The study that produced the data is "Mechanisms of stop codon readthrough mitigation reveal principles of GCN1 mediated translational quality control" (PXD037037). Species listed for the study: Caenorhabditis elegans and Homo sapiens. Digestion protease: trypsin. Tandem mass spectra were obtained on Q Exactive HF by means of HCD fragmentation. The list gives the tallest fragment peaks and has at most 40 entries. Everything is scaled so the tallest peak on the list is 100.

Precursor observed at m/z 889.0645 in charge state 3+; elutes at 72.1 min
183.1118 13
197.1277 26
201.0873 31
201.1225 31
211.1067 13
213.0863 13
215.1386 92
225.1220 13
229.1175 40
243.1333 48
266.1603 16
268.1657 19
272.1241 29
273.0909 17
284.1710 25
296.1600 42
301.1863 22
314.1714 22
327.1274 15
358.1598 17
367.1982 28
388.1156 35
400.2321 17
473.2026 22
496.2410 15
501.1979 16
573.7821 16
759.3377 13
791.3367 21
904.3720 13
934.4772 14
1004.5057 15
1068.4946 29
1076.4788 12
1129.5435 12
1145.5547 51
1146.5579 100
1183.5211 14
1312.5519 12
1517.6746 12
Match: ELAAEVEVQDGPN(deam)EDGEM(ox)FMRPGK, 50%; ELAAEVEVQDGPN(deam)EDGEMFM(ox)RPGK, 35%; another sequence or form, 15%
Too few site-determining ions to place the modification firmly.
Taxon: Homo sapiens
Annotation, taking the likeliest candidate: 215.1386 a2, 225.1220 b2-H2O, 243.1333 b2, 272.1241 AAE internal, 296.1600 b3-H2O, 301.1863 y3, 314.1714 b3, 358.1598 EVE internal, 367.1982 b4-H2O, 496.2410 b5-H2O, 759.3377 y14-CH4SO 2+, 791.3367 y14 2+, 904.3720 y16-NH3 2+, 1068.4946 y9, 1183.5211 y10, 1312.5519 y11, 1517.6746 y14-CH4SO